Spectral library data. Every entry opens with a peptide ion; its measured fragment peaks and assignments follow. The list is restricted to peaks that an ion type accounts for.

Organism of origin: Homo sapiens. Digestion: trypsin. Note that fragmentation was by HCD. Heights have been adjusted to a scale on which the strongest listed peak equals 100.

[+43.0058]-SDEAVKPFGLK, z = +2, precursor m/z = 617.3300
#1 120.081 / 7 "F immonium"
#2 129.102 / 26 "y(1)-H2O"
#3 130.086 / 17 "y(1)-NH3"
#4 147.113 / 28 "y(1)"
#5 201.087 / 3 "EA internal"
#6 228.061 / 33 "b(2)-H2O"
#7 245.076 / 18 "DE internal"
#8 246.073 / 8 "b(2)"
#9 260.197 / 7 "y(2)"
#10 316.113 / 14 "DEA internal"
#11 317.218 / 12 "y(3)"
#12 347.119 / 5 "a(3)"
#13 375.114 / 51 "b(3)"
#14 415.232 / 10 "PFGL internal"
#15 446.151 / 48 "b(4)"
#16 464.285 / 7 "y(4)"
#17 485.789 / 18 "y(9)-H2O^2"
#18 494.793 / 24 "y(9)^2"
#19 545.218 / 8 "b(5)"
#20 552.308 / 22 "y(10)^2"
#21 561.338 / 100 "y(5)"
#22 608.320 / 6 "prec-H2O^2"
#23 608.813 / 38 "prec-NH3^2"
#24 689.434 / 76 "y(6)"
#25 788.502 / 55 "y(7)"
#26 859.538 / 51 "y(8)"
#27 988.580 / 15 "y(9)"
#28 1103.611 / 9 "y(10)"
Probability correct: 99%

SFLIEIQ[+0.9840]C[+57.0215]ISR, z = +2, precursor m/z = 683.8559
#1 102.055 / 15 "E immonium"
#2 120.080 / 65 "F immonium"
#3 173.128 / 9 "IS-CO internal"
#4 175.118 / 17 "y(1)"
#5 199.180 / 29 "LI-CO internal"
#6 201.123 / 7 "IS internal"
#7 207.112 / 84 "a(2)"
#8 215.138 / 11 "IE-CO internal"
#9 227.174 / 12 "LI internal"
#10 235.107 / 100 "b(2)"
#11 243.133 / 9 "IE internal"
#12 262.150 / 9 "y(2)"
#13 348.191 / 46 "b(3)"
#14 356.215 / 3 "LIE internal"
#15 535.262 / 12 "y(4)"
#16 664.302 / 19 "y(5)"
#17 777.389 / 32 "y(6)"
#18 888.420 / 8 "y(7)-H2O"
#19 906.430 / 56 "y(7)"
#20 1019.516 / 38 "y(8)"
#21 1132.597 / 13 "y(9)"
Probability correct: 99%

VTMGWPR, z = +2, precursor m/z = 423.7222
#1 159.093 / 5 "W immonium"
#2 173.130 / 37 "a(2)"
#3 175.121 / 28 "y(1)"
#4 183.115 / 11 "b(2)-H2O"
#5 201.125 / 27 "b(2)"
#6 255.147 / 25 "y(2)-NH3"
#7 272.173 / 13 "y(2)"
#8 458.253 / 9 "y(3)"
#9 515.279 / 97 "y(4)"
#10 646.319 / 100 "y(5)"
#11 747.366 / 52 "y(6)"
Probability correct: 99%